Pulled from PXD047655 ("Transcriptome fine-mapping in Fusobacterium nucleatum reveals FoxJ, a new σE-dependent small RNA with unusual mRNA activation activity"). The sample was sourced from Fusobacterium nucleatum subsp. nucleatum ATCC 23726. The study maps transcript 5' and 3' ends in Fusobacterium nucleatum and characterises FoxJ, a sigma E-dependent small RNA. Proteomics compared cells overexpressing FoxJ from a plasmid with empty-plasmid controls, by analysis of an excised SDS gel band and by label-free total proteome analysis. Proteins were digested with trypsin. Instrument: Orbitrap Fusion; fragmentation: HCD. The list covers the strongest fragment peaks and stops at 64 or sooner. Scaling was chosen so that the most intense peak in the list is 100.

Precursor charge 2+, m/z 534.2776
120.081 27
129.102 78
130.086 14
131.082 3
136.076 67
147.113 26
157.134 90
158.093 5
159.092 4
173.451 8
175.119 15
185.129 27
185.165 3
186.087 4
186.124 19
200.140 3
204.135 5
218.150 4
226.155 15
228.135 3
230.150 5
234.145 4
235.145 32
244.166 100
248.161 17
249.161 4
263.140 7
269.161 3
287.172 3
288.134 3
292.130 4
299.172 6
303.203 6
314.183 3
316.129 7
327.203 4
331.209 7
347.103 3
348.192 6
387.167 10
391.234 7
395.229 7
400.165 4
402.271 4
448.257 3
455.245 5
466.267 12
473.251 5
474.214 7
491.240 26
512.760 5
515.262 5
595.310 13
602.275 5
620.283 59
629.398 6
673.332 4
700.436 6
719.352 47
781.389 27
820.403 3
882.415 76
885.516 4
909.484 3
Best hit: TGKWEAFTK, probability 99%
Precursor mass error: -3.8 ppm | Intensity explained: 26% | Backbone bonds with an ion: 7 of 8 | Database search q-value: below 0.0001 | Protein: Uncharacterized protein (HMPREF0397_0082, D5RA47) | Position in protein: 149-157 | Organism: Fusobacterium nucleatum
Fragment assignments: {"immonium F": 120.081, "y1-H2O": 129.102, "y1-NH3": 130.086, "a2": 131.082, "y1": 147.113, "immonium W": 159.092, "y2-H2O": 230.150, "y2": 248.161, "b3-H2O": 269.161, "b3": 287.172, "y3": 395.229, "y4-H2O": 448.257, "y7²⁺": 455.245, "y4": 466.267, "b4": 473.251, "y5": 595.310, "b6": 673.332, "y6": 781.389, "b7": 820.403, "y7": 909.484}